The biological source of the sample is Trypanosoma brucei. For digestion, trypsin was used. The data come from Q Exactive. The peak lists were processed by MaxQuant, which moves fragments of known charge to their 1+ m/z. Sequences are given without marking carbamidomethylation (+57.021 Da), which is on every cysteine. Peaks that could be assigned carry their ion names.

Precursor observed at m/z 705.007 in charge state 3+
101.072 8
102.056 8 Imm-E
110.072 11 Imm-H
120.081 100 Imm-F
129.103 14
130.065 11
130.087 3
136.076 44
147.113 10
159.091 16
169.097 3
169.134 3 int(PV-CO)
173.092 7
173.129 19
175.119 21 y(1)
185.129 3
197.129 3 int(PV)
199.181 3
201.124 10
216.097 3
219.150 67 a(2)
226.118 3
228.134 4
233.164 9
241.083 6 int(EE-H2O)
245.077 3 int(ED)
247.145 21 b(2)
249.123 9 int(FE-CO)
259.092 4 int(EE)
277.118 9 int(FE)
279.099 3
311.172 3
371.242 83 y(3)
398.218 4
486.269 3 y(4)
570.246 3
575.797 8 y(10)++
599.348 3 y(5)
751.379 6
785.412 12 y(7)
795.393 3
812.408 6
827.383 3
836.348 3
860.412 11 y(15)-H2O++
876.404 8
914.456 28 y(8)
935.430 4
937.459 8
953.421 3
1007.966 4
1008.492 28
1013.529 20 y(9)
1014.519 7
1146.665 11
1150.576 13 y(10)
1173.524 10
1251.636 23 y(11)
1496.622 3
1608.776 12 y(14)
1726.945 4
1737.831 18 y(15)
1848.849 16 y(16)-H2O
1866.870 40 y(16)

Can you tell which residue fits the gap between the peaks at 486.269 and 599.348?
The observed gap, 113.079, agrees with the residue mass of leucine or isoleucine (L/I), 113.084.

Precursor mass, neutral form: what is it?
Neutral mass: 2111.999 Da; formula: (m/z − 1.00728) × 3.

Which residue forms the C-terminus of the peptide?
R = arginine.

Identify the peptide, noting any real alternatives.
VFEEEDITHVEGELDPVR, probability 99%

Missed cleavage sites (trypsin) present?
Missed cleavages: none.

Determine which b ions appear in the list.
b2.